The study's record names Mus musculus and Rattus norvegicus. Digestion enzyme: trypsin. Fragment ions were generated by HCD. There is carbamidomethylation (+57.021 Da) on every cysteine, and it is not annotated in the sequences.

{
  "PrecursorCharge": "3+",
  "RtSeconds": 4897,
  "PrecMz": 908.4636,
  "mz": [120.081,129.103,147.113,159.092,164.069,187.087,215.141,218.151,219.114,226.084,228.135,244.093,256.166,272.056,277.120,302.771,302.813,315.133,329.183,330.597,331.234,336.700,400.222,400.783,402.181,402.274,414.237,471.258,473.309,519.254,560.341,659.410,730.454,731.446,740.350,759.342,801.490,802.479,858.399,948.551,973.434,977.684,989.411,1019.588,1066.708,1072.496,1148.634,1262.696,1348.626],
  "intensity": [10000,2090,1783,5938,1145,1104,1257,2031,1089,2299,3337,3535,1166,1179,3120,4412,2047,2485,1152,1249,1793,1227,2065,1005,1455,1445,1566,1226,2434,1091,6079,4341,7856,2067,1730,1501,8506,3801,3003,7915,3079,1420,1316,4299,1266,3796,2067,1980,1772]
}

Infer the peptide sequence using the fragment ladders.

The precursor has m/z 908.4636 and charge 3+, which gives a neutral mass of 2722.369 Da.

Stepping through the y ions from the C-terminus, beginning from water plus a proton (19.018):
y1 147.113: +128.095 = K
y2 218.151: +71.038 = A
y3 331.234: +113.083 = L/I
y4 402.274: +71.040 = A
y5 473.309: +71.035 = A
y6 560.341: +87.032 = S
y7 659.410: +99.069 = V
y8 730.454: +71.044 = A
y9 801.490: +71.036 = A
y10 948.551: +147.061 = F
y11 1019.588: +71.037 = A
y12 1148.634: +129.046 = E
y13 1262.696: +114.062 = N
Delta (MH+ - last y): 1460.68 = an unresolved gap

b series, reading in from the N-terminus, initial value a proton (1.007):
b 402.181: +401.174 = an unresolved gap
b 759.342: +357.161 = an unresolved gap
b 858.399: +99.057 = V
b 973.434: +115.035 = D
b 1072.496: +99.062 = V
b 1348.626: +276.130 = a gap consistent with E + F, or L/I + Y

Between the cleavages of b 1348.626 and y 1262.696, by the precursor mass: 113.06 = L/I

These singly charged ions give only part of the sequence: [401.174][357.161]VDV[276.130]LNEAFAAVSAALAK. L = Leu or Ile.

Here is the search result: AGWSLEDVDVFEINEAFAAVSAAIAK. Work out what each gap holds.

401.174 Da is AGWS, whose residues add up to 401.170.
357.161 Da is LED, whose residues add up to 357.154.
276.130 Da is FE, whose residues add up to 276.111.
Total: 2722.349 Da calculated, 2722.369 Da from the precursor.

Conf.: 0.99
Ions assigned:
y1: 147.113
y2: 218.151
y3: 331.234
y4: 402.274
y5: 473.309
y6: 560.341
y7: 659.410
y8: 730.454
y9: 801.490
y10: 948.551
y11: 1019.588
y12: 1148.634
y13: 1262.696
b4: 402.181
b7: 759.342
b8: 858.399
b9: 973.434
b10: 1072.496
b12: 1348.626
y1-18: 129.103
internal AF: 219.114
internal NE-18: 226.084
internal IN: 228.135
internal NE: 244.093
internal AAI: 256.166
internal FE: 277.120
internal NEA: 315.133
internal AAVS: 329.183
imm F: 120.081
imm W: 159.092